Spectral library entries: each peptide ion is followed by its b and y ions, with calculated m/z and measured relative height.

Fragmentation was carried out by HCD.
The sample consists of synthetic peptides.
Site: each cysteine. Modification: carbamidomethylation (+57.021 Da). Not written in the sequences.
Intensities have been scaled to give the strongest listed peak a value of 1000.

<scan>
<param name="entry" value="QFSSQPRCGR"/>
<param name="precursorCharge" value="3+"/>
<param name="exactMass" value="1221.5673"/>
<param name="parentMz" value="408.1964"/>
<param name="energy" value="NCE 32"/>
<mz>175.119 232.140 274.640 276.134 323.166 387.195 392.171 430.711 474.227 524.735 547.762 548.272 645.325</mz>
<intensity>94 20 10 9 279 103 56 303 1000 23 167 92 15</intensity>
<annotation>"y1" "y2" "y4²⁺" "b2" "y5²⁺" "y6²⁺" "y3" "y7²⁺" "y8²⁺" "b9²⁺" "y9²⁺" "y4" "y5"</annotation>
</scan>

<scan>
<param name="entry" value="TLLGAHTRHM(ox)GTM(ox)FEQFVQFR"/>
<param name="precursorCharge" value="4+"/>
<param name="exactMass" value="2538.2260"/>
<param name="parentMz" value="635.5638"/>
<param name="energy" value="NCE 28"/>
<mz>175.119 215.139 275.161 322.187 328.223 348.695 412.724 450.246 480.568 529.590 549.314 550.780 572.605 615.291 615.956 646.830 664.314 696.383 720.348 738.011 775.705 793.882 824.441 858.403 922.433 923.430 953.484 995.967</mz>
<intensity>115 687 107 202 64 102 73 753 213 41 914 27 285 234 149 62 72 1000 547 86 239 443 801 621 429 301 76 130</intensity>
<annotation>"y1" "b2" "y4²⁺" "y2" "b3" "y5²⁺" "y6²⁺" "y3" "b13³⁺" "b14³⁺" "y4" "y8²⁺" "b15³⁺" "b16³⁺" "y14³⁺" "b12²⁺" "b17³⁺" "y5" "b13²⁺" "y18³⁺" "y19³⁺" "b14²⁺" "y6" "b15²⁺" "b16²⁺" "y14²⁺" "y7" "b17²⁺"</annotation>
</scan>

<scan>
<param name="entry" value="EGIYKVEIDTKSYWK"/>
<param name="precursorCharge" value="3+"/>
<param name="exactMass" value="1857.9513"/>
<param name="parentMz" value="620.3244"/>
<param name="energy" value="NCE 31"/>
<mz>147.113 187.071 300.155 333.192 356.195 406.719 464.232 496.255 520.774 583.287 585.295 634.830 690.382 698.877 711.382 780.409 812.430 819.425 836.951 856.930 865.462 927.457 932.509 1040.541 1047.536 1169.584 1268.652</mz>
<intensity>414 169 127 161 104 1000 87 60 121 571 152 145 157 324 139 462 217 125 53 49 138 261 45 100 134 96 106</intensity>
<annotation>"y1" "b2" "b3" "y2" "y5²⁺" "y6²⁺" "y7²⁺" "y3" "y8²⁺" "y4" "y9²⁺" "y10²⁺" "b6" "y11²⁺" "y5" "y12²⁺" "y6" "b7" "y13²⁺" "b14²⁺" "y14²⁺" "y7" "b8" "y8" "b9" "y9" "y10"</annotation>
</scan>